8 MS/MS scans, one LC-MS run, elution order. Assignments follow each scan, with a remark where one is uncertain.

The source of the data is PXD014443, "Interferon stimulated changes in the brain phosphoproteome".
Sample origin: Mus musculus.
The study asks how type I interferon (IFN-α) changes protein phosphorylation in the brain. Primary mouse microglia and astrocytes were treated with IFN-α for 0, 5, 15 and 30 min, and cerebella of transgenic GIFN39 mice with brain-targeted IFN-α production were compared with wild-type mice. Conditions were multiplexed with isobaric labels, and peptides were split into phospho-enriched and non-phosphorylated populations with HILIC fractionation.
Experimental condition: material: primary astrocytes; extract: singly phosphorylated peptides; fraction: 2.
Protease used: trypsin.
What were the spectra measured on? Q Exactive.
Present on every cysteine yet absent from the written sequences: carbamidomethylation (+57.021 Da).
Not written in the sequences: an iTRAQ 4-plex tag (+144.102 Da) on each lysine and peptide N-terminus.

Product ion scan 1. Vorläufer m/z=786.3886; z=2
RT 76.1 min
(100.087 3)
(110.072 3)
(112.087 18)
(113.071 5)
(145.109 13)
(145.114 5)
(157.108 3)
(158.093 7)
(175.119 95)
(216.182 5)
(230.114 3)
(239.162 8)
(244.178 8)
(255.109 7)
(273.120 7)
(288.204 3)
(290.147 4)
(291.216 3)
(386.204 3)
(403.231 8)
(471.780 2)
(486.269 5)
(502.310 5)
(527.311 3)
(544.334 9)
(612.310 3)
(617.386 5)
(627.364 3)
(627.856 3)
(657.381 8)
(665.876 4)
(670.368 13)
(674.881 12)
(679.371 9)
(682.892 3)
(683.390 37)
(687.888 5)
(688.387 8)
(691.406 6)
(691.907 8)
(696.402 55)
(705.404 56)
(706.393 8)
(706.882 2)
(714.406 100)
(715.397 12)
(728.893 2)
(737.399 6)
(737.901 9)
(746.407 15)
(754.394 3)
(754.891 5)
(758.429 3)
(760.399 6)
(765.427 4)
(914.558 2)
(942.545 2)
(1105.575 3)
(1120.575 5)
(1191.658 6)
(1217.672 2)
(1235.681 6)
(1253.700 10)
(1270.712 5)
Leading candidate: VSGRTS[Phospho]PLM[Oxidation]LDR [probable, 90%] / VSGRT[Phospho]SPLM[Oxidation]LDR [outside chance, 10%]
The peaks do not settle the modification site.
Modifications: phosphorylation on S6 and oxidation on M9 | Molecular formula: C59[13C]3H111N19[15N]O23PS | Backbone bonds with an ion: 6 of 11 | Organism: Mus musculus | Order not fixed by the main ion series: S2-R4, T5-S6, P7-M9
Matched peaks (best match): imm(R-NH3) = 112.087; tag ion = 145.109; y1-H2O = 157.108; y1-NH3 = 158.093; y1 = 175.119; a1 = 216.182; b1 = 244.178; y2-NH3 = 273.120; y2 = 290.147; y3-NH3 = 386.204; y3 = 403.231; y4-CH4SO = 486.269; b4-NH3 = 527.311; b4 = 544.334; y6-CH4SO = 696.402; b6-H3PO4 = 714.406; precursor-H3PO4++ = 737.399; precursor-H3PO4++ iso1 = 737.901; precursor-CH4SO++ = 754.394; precursor-CH4SO++ iso1 = 754.891; y6 = 760.399

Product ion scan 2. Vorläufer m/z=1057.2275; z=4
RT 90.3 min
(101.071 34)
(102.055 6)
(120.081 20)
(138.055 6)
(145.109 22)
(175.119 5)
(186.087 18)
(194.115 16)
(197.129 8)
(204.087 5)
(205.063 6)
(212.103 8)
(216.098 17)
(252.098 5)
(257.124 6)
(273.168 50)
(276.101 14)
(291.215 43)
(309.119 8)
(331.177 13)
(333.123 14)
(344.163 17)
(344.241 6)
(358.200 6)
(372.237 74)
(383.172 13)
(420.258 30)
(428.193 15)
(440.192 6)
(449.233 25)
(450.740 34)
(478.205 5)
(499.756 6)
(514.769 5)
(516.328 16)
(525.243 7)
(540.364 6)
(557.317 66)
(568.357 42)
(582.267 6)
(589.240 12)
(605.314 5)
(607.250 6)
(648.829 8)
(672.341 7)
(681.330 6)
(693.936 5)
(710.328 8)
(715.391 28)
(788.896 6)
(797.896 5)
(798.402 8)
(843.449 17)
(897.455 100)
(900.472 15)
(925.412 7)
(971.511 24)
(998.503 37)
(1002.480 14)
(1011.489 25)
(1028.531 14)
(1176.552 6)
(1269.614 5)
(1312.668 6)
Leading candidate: QVPVM[Oxidation]QGAGM[Oxidation]QGASMQGGSQPGGFS[Phospho]PGQSQVTPQDHEK [favoured, 65%] / QVPVM[Oxidation]QGAGMQGAS[Phospho]M[Oxidation]QGGSQPGGFSPGQSQVTPQDHEK [outside chance, 10%] / QVPVM[Oxidation]QGAGM[Oxidation]QGAS[Phospho]MQGGSQPGGFSPGQSQVTPQDHEK [outside chance, 5%] / QVPVM[Oxidation]QGAGM[Oxidation]QGASMQGGSQPGGFSPGQS[Phospho]QVTPQDHEK [outside chance, 5%]
The peaks do not settle the modification site.
Organism: Mus musculus
Matched peaks (best match): imm(Q) = 101.071; imm(E) = 102.055; imm(F) = 120.081; tag ion = 145.109; int. QG = 186.087; int. VP = 197.129; int. GM[Oxidation] = 205.063; int. PGG = 212.103; int. SQ = 216.098; int. QGA = 257.124; b1 = 273.168; int. M[Oxidation]Q = 276.101; y1 = 291.215; int. M[Oxidation]QG = 333.123; int. PVM[Oxidation] = 344.163; a2 = 344.241; b2 = 372.237; y2 = 420.258; y6++ = 449.233; int. PQDH = 478.205; y7++ = 499.756; a4 = 540.364; y3 = 557.317; b4 = 568.357; int. PQDHE = 607.250; y4 = 672.341; b5 = 715.391; y13-H2O++ = 788.896; y13++ = 797.896; y13++ iso1 = 798.402; b6 = 843.449; y6 = 897.455; b7 = 900.472; b8 = 971.511; y7 = 998.503; b9 = 1028.531; y10 = 1312.668

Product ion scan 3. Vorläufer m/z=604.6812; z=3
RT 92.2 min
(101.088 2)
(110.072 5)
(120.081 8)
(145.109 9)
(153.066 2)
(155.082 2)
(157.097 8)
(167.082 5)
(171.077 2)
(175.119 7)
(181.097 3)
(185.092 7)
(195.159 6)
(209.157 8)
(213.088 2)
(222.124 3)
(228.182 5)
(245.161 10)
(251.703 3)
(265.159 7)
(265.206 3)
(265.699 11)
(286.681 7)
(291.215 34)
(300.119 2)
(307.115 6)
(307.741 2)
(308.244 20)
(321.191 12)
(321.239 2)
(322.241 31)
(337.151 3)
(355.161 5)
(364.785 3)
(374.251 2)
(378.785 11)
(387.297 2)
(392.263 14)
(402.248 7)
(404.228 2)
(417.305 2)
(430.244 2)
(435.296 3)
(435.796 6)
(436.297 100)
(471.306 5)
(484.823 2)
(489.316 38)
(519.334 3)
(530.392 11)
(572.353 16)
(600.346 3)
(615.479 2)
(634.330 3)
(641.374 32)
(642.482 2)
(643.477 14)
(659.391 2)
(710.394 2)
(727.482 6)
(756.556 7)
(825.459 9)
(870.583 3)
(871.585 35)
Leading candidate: KLLLDPSST[Phospho]PTK [probable, 90%] / KLLLDPS[Phospho]STPTK [outside chance, 5%]
The peaks do not settle the modification site.
Modifications: phosphorylation on T9 | Molecular formula: C70[13C]9H139N17[15N]3O25P | Backbone bonds with an ion: 9 of 11 | Organism: Mus musculus | Order not fixed by the main ion series: S7-T9
Matched peaks (best match): tag ion = 145.109; int. PS-CO = 157.097; int. PS-H2O = 167.082; int. PS = 185.092; b1++ = 209.157; int. DP = 213.088; y3++ = 245.161; b2++ = 265.699; y4-H3PO4++ = 286.681; y1 = 291.215; int. DPS = 300.119; b3++ = 322.241; y2-H2O = 374.251; b4++ = 378.785; y2 = 392.263; b1 = 417.305; b5++ = 436.297; y3-H2O = 471.306; b6++ = 484.823; y3 = 489.316; b7-H2O++ = 519.334; b2 = 530.392; y4-H3PO4 = 572.353; a3 = 615.479; b3 = 643.477; y5-H3PO4 = 659.391; b4 = 756.556; b5 = 871.585

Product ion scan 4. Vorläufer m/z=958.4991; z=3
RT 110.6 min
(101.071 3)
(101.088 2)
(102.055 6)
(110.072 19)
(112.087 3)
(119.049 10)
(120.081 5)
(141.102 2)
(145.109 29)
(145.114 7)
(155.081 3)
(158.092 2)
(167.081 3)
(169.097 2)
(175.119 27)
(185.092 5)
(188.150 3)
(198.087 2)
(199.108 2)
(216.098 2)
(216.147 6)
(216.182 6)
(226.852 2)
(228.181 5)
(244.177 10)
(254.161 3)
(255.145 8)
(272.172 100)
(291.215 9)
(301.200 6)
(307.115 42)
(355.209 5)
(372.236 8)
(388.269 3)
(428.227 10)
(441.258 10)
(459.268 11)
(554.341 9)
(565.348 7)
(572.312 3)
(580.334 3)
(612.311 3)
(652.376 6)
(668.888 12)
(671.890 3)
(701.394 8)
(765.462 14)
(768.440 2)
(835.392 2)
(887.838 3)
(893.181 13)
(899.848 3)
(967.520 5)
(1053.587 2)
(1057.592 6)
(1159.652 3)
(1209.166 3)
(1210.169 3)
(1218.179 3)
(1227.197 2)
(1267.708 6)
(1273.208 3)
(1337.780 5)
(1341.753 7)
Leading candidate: VQSLEGEKLS[Phospho]PKSDISPLT[Phospho]PR [secure, 98%]
Modifications: phosphorylation on S10 and phosphorylation on T19 | Molecular formula: C111[13C]9H207N30[15N]3O43P2 | Backbone bonds with an ion: 7 of 20 | Organism: Mus musculus | Order not fixed by the main ion series: L4-E5, G6-K8, L9-T19
Matched peaks: imm(Q) = 101.071; imm(E) = 102.055; imm(R-NH3) = 112.087; tag ion = 145.109; y1-NH3 = 158.092; int. SP-H2O = 167.081; y1 = 175.119; int. SP = 185.092; int. QS-H2O = 198.087; int. QS = 216.098; a1 = 216.182; b1 = 244.177; y2-H2O = 254.161; y2-NH3 = 255.145; y2 = 272.172; b2-NH3 = 355.209; b2 = 372.236; b3-H2O = 441.258; b3 = 459.268; b4-H2O = 554.341; y5-H3PO4 = 565.348; int. PKSD = 572.312; b8++ = 580.334; y6-H3PO4 = 652.376; y11-H3PO4++ = 668.888; b5 = 701.394; y7-H3PO4 = 765.462; y9-H3PO4 = 967.520; b8 = 1159.652; b10-H3PO4 = 1341.753

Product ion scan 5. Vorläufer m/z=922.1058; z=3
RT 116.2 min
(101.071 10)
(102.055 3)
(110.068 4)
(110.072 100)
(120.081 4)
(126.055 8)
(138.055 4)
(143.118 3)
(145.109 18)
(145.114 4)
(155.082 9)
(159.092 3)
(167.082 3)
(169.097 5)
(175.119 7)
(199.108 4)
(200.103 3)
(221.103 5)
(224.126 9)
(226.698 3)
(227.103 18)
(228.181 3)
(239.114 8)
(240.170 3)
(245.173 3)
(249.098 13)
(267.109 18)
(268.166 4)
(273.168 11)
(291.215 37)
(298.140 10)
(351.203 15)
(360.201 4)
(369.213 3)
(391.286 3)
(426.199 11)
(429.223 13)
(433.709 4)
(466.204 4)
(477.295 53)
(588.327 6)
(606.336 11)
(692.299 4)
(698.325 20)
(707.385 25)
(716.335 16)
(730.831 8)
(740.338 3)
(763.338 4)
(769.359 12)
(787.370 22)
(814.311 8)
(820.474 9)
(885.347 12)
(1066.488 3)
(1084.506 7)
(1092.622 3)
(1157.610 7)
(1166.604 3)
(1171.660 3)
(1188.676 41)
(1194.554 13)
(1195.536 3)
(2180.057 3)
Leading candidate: QSS[Phospho]TADAPEAQHEPGITITEWK [probable, 85%] / QSST[Phospho]ADAPEAQHEPGITITEWK [outside chance, 10%]
The peaks do not settle the modification site.
Modifications: phosphorylation on S3 | Molecular formula: C111[13C]6H183N30[15N]2O43P | Backbone bonds with an ion: 10 of 21 | Organism: Mus musculus | Order not fixed by the main ion series: S3-D6, P8-E13, P14-T17
Matched peaks (best match): imm(Q) = 101.071; imm(E) = 102.055; imm(H) = 110.072; tag ion = 145.109; int. PG = 155.082; imm(W) = 159.092; int. AP = 169.097; int. PE-CO = 199.108; int. AQ = 200.103; int. PE = 227.103; int. HE-CO = 239.114; a1 = 245.173; int. HE-H2O = 249.098; int. HE = 267.109; int. PGI = 268.166; b1 = 273.168; y1 = 291.215; int. APE = 298.140; b2 = 360.201; int. PGIT = 369.213; int. PEAQ = 426.199; b3-H3PO4 = 429.223; int. EAQH = 466.204; y2 = 477.295; y3-H2O = 588.327; y3 = 606.336; int. PEAQHE = 692.299; y4 = 707.385; b6-H3PO4 = 716.335; b7-H3PO4 = 787.370; b6 = 814.311; y5 = 820.474; b7 = 885.347; b10-H3PO4 = 1084.506; y9-NH3 = 1171.660; y9 = 1188.676; y20-NH3++ = 1194.554

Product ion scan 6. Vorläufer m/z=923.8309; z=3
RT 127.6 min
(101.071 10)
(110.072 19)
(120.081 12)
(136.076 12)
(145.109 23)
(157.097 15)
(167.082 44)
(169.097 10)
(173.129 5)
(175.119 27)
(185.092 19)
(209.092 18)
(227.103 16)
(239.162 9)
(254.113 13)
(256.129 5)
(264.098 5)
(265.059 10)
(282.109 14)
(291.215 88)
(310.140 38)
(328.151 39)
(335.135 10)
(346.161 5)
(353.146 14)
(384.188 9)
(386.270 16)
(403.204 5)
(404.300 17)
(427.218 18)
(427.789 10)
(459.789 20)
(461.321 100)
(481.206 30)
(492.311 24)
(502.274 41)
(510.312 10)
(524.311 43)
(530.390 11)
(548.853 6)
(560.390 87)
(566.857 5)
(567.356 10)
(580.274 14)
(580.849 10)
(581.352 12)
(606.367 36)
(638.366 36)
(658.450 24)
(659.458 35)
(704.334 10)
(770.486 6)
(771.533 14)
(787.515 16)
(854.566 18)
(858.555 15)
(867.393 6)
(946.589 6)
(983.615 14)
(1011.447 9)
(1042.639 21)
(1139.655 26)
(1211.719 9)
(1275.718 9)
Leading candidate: LKQLM[Oxidation]ELDTS[Phospho]PSPSAQVVGLK [uncertain, 55%] / LKQLM[Oxidation]ELDTSPS[Phospho]PSAQVVGLK [outside chance, 35%] / LKQLM[Oxidation]ELDT[Phospho]SPSPSAQVVGLK [outside chance, 10%]
The peaks do not settle the modification site.
Matched peaks (best match): imm(Q) = 101.071; tag ion = 145.109; int. VG = 157.097; int. PS-H2O = 167.082; int. PS = 185.092; int. PSA = 256.129; int. S[Phospho]P = 265.059; y1 = 291.215; int. PSAQ = 384.188; b4++ = 386.270; y2 = 404.300; b5++ = 459.789; y3 = 461.321; b6++ = 524.311; b2 = 530.390; y4 = 560.390; b7++ = 580.849; b7++ iso1 = 581.352; b8++ = 638.366; b3 = 658.450; y5 = 659.458; y6-NH3 = 770.486; b4 = 771.533; y6 = 787.515; b5-CH4SO = 854.566; y7 = 858.555; b6-CH4SO = 983.615; y9 = 1042.639; b8-CH4SO = 1211.719; b8 = 1275.718

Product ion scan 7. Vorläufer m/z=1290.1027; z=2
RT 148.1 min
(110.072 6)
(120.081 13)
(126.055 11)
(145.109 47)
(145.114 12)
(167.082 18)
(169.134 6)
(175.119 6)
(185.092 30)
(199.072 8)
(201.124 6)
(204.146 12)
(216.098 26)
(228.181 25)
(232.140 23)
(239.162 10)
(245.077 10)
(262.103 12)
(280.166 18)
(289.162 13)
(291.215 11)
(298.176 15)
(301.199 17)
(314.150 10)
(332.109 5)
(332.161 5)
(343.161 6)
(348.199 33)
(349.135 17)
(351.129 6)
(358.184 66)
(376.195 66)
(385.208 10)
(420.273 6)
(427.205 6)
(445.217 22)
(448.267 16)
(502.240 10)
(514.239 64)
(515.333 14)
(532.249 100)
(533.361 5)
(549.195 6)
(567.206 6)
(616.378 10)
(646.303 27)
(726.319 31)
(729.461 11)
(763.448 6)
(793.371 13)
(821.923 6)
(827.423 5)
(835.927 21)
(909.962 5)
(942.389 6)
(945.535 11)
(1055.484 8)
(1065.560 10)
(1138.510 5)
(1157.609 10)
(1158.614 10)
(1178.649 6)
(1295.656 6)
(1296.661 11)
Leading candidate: SGSSS[Phospho]PDSEITELKFPSISQD [uncertain, 45%] / SGSS[Phospho]SPDSEITELKFPSISQD [outside chance, 25%] / SGS[Phospho]SSPDSEITELKFPSISQD [outside chance, 15%] / SGSSSPDS[Phospho]EITELKFPSISQD [outside chance, 5%]
The peaks do not settle the modification site.
Organism: Mus musculus
Matched peaks (best match): imm(F) = 120.081; tag ion = 145.109; int. PS-H2O = 167.082; int. PS = 185.092; int. SI = 201.124; a1 = 204.146; int. SQ = 216.098; b1 = 232.140; y2-NH3 = 245.077; y2 = 262.103; int. PSI-H2O = 280.166; b2 = 289.162; int. PSI = 298.176; int. FPS-H2O = 314.150; y3-NH3 = 332.109; int. FPS = 332.161; a3 = 348.199; y3 = 349.135; b3-H2O = 358.184; b3 = 376.195; int. PSIS = 385.208; int. KF = 420.273; b4-H2O = 445.217; int. ELK = 515.333; b5-H3PO4 = 532.249; int. TELK = 616.378; y6 = 646.303; y7 = 793.371; y8 = 1065.560; y9 = 1178.649

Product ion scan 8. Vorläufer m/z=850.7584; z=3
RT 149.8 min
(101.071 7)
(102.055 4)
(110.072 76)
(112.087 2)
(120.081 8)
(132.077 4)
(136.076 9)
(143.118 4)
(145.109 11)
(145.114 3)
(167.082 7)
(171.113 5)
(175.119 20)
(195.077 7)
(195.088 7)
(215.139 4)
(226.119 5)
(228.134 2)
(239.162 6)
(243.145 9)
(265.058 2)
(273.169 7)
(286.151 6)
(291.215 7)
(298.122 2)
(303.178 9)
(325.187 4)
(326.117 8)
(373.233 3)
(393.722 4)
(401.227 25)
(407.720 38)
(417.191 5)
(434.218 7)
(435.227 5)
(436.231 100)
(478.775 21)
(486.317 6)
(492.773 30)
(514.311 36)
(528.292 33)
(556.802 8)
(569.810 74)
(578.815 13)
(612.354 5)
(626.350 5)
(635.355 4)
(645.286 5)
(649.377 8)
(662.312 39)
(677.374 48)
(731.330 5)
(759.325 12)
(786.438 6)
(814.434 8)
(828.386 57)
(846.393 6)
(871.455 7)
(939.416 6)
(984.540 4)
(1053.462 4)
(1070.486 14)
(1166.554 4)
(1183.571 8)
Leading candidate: QGAIYHGLATLLNQPS[Phospho]PMMQR [secure, 99%]
Modifications: phosphorylation on S16 | Molecular formula: C105[13C]3H177N31[15N]O33PS2 | Backbone bonds with an ion: 14 of 20 | Organism: Mus musculus | Order not fixed by the main ion series: G2-A3, L12-S16, P17-M18
Matched peaks: imm(Q) = 101.071; imm(H) = 110.072; imm(R-NH3) = 112.087; imm(Y) = 136.076; int. GL-CO = 143.118; tag ion = 145.109; int. GL = 171.113; y1 = 175.119; int. HG = 195.088; int. TL = 215.139; int. QP = 226.119; int. LN = 228.134; int. PS[Phospho] = 265.058; b1 = 273.169; y2-NH3 = 286.151; y2 = 303.178; a3 = 373.233; b3 = 401.227; b6++ = 407.720; y3-NH3 = 417.191; y3 = 434.218; b7++ = 436.231; a4 = 486.317; b8++ = 492.773; b4 = 514.311; b9++ = 528.292; b10-H2O++ = 569.810; b10++ = 578.815; b11-H2O++ = 626.350; b11++ = 635.355; y5-NH3 = 645.286; a5 = 649.377; y5 = 662.312; b5 = 677.374; y6-H3PO4 = 731.330; a6 = 786.438; b6 = 814.434; y7-H3PO4 = 828.386; b7 = 871.455; b8 = 984.540; y9-H3PO4 = 1070.486; y10-H3PO4 = 1183.571